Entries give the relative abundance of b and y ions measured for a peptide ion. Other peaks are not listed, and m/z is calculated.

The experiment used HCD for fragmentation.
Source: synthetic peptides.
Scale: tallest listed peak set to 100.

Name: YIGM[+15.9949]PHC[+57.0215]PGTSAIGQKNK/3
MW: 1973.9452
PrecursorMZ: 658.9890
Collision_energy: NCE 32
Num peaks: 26
147.113 3 y1
261.156 14 y2
277.155 24 b2
334.176 24 b3
344.211 6 y6++
379.730 2 y7++
389.251 7 y3
423.246 4 y8++
481.212 12 b4
515.218 3 b9++
517.309 2 y4
550.807 10 y11++
574.331 37 y5
630.822 10 y12++
644.776 3 b12++
687.415 22 y6
699.351 6 y13++
747.878 65 y14++
758.452 12 y7
821.395 2 y15++
845.484 16 y8
849.906 100 y16++
906.448 9 y17++
1003.553 2 y10
1100.606 37 y11
1260.636 12 y12

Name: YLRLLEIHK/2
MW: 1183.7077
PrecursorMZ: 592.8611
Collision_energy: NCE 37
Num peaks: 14
147.113 11 y1
277.155 2 b2
284.172 19 y2
394.737 2 b6++
397.256 4 y3
433.256 6 b3
519.808 3 b8++
526.298 1 y4
546.340 2 b4
659.424 7 b5
752.466 1 y6
788.466 100 b6
901.551 39 b7
1038.609 7 b8

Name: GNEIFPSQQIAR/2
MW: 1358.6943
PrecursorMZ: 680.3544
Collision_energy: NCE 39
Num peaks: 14
172.072 27 b2
175.119 20 y1
246.156 4 y2
301.114 40 b3
359.240 2 y3
400.225 6 y7++
414.198 3 b4
487.299 3 y4
615.357 4 y5
702.389 9 y6
799.442 100 y7
946.510 51 y8
1059.595 10 y9
1188.637 2 y10

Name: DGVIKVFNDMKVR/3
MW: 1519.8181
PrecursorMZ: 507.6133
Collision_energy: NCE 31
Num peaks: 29
173.056 19 b2
175.119 24 y1
201.645 4 y3++
267.165 66 y4++
272.124 59 b3
274.187 27 y2
324.679 9 y5++
380.224 1 b7++
381.700 9 y6++
385.208 8 b4
402.282 51 y3
455.234 24 y7++
504.768 51 y8++
513.303 3 b5
533.323 26 y4
568.816 100 y9++
612.372 14 b6
625.358 88 y10++
648.350 20 y5
674.892 8 y11++
703.403 6 y12++
759.440 8 b7
762.393 18 y6
873.483 4 b8
909.461 26 y7
988.510 11 b9
1008.530 23 y8
1119.550 1 b10
1136.625 2 y9

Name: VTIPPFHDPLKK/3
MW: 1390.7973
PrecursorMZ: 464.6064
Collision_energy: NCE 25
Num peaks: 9
147.113 2 y1
201.123 11 b2
485.345 9 y4
491.279 6 y8++
539.806 100 y9++
596.348 24 y10++
646.872 9 y11++
981.552 6 y8
1078.604 3 y9

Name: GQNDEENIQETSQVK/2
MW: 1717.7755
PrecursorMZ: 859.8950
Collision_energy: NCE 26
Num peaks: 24
147.113 19 y1
186.087 40 b2
246.181 19 y2
300.130 8 b3
374.240 9 y3
415.157 12 b4
461.272 36 y4
544.200 8 b5
562.320 42 y5
673.242 9 b6
691.362 48 y6
767.355 13 y13++
787.285 6 b7
819.421 100 y7
900.369 20 b8
932.505 36 y8
1028.428 5 b9
1046.548 59 y9
1157.471 3 b10
1175.590 48 y10
1304.633 30 y11
1419.660 22 y12
1533.703 31 y13
1572.677 4 b14

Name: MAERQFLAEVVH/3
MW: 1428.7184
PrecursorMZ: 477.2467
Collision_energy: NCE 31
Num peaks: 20
156.077 100 y1
203.085 7 b2
255.145 29 y2
277.650 1 y5++
308.647 5 b5++
354.214 10 y3
382.181 4 b6++
483.256 10 y4
488.229 3 b4
549.806 3 y9++
554.293 33 y5
588.298 2 b10++
614.328 14 y10++
616.287 13 b5
649.846 33 y11++
667.377 6 y6
763.356 25 b6
876.440 4 b7
947.477 2 b8
1076.519 2 b9

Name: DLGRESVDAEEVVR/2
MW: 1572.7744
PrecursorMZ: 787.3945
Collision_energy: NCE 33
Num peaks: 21
175.119 26 y1
229.118 3 b2
373.256 8 y3
442.241 4 b4
502.298 9 y4
601.270 3 b11++
631.341 7 y5
673.339 5 y12++
702.378 37 y6
729.881 100 y13++
757.384 8 b7
817.405 9 y7
872.411 25 b8
916.473 4 y8
943.448 4 b9
1003.505 8 y9
1072.491 8 b10
1132.548 13 y10
1201.533 12 b11
1300.602 6 b12
1399.670 6 b13